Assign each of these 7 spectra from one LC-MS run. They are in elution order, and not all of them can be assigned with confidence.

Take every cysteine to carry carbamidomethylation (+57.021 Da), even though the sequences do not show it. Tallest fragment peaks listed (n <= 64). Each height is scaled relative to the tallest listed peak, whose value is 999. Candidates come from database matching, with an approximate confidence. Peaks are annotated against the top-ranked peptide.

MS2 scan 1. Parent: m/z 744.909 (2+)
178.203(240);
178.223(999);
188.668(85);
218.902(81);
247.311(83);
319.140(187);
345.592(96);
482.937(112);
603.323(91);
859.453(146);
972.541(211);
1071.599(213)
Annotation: 859.453 [y6] | 972.541 [y7] | 1071.599 [y8] | 319.140 [b3]
Peptide: NGFVVLK[GG]GRPCK, probability 0.85
PTMs: a diglycine remnant of ubiquitin on K7

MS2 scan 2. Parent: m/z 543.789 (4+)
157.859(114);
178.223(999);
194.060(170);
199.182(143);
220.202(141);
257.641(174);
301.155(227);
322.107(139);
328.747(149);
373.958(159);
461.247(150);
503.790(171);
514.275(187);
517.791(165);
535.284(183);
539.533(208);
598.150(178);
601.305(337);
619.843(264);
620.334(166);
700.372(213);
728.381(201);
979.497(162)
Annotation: 514.275 [y4] | 257.641 [y4++] | 601.305 [y5] | 301.155 [y5++] | 700.372 [y6] | 461.247 [b8++] | 517.791 [b9++] | 619.843 [b11++] | 728.381 [b13-NH3++] | 539.533 [parent-NH3++++]
Peptide: RLLQEHSGIFGFSVSHTTR, probability 0.90
PTMs: none

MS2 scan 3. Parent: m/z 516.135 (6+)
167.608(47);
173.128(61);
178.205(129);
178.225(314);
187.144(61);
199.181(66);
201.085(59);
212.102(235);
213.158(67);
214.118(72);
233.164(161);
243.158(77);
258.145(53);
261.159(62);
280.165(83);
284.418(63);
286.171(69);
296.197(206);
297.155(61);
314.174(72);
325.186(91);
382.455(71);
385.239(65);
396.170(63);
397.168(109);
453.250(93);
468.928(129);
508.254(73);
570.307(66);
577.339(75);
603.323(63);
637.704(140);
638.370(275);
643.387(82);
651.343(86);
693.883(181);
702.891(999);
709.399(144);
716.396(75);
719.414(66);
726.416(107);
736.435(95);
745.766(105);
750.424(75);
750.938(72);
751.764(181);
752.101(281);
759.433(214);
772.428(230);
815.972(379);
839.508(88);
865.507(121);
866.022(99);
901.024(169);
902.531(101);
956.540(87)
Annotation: 702.891 [y11++] | 468.928 [y11+++] | 759.433 [y12++] | 815.972 [y13++] | 865.507 [y14++] | 577.339 [y14+++] | 901.024 [y15++] | 719.414 [y18+++] | 751.764 [y19+++] | 726.416 [b8] | 693.883 [y11-H2O++] | 750.424 [y12-H2O++] | 956.540 [y16-NH3++] | 296.197 [b3-H2O] | 173.128 [a2] | 212.102 [internal PN] | 213.158 [internal VL] | 214.118 [internal GGV] | 325.186 [internal LPN] | 752.101 [y19+++ isotope]
Peptide: VTIAQGGVLPNIQAVLLPKKTESHHKAK[GG], probability 0.60; or VTIAQGGVLPNIQAVLLPKKTESHHK[GG]AK, probability 0.15; or VTIAQGGVLPNIQAVLLPK[GG]KTESHHKAK, probability 0.10; or VTIAQGGVLPNIQAVLLPKK[GG]TESHHKAK, probability 0.05

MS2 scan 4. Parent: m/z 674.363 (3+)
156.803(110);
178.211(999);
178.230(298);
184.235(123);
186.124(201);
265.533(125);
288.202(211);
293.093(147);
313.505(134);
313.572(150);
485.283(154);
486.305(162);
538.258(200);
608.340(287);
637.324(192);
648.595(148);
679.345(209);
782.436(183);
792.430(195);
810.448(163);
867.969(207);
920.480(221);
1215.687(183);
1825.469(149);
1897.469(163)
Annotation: 288.202 [y2] | 679.345 [y5] | 792.430 [y6] | 920.480 [y7] | 867.969 [y13++] | 186.124 [b2]
Peptide: GKTPALK[GG]YQQLFEDIR, probability 0.85
PTMs: a diglycine remnant of ubiquitin on K7

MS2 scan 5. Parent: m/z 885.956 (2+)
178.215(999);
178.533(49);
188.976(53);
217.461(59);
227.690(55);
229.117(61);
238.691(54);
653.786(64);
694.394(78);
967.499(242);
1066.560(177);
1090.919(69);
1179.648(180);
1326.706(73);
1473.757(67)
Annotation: 694.394 [y5] | 967.499 [y7] | 1066.560 [y8] | 1179.648 [y9] | 1326.706 [y10] | 229.117 [b2]
Peptide: LDESFLVSWTK[GG]GFK, probability 0.85
PTMs: a diglycine remnant of ubiquitin on K11

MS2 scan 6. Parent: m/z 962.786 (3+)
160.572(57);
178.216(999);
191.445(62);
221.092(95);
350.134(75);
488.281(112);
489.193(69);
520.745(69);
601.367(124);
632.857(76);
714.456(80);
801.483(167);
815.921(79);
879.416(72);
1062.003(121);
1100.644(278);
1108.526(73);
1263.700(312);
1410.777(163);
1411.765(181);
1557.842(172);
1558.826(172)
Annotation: 488.281 [y4] | 601.367 [y5] | 714.456 [y6] | 801.483 [y7] | 1100.644 [y9] | 1263.700 [y10] | 1410.777 [y11] | 1557.842 [y12] | 221.092 [b2] | 350.134 [b3]
Peptide: YGETANECGEAFFFYGK[GG]SLLELAR, probability 0.90
PTMs: a diglycine remnant of ubiquitin on K17

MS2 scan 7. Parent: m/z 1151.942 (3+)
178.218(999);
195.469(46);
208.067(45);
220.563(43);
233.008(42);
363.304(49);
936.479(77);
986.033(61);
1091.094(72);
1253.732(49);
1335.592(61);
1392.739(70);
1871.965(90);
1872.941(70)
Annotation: 1871.965 [y15] | 936.479 [y15++] | 986.033 [y16++] | 1091.094 [y18++]
Peptide: VM[Oxidation]QEEIFGPILPIVPVK[GG]NVDEAINFINER, probability 0.60

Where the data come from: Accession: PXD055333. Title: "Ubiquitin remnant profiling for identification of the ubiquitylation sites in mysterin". The material is from Homo sapiens. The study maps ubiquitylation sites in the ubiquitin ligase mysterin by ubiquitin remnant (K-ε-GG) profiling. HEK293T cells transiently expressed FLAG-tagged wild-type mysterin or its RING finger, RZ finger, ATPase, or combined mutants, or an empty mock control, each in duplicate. Recorded for this sample: strain: HEK293T; material: cells; genotype: mysterin RING finger and RZ finger mutant (H4014N/H4509A) overexpression; extract: K-ε-GG ubiquitin remnant peptide enrichment. The protease here was trypsin. Fragmentation was carried out by HCD, with Orbitrap Fusion Lumos as the instrument.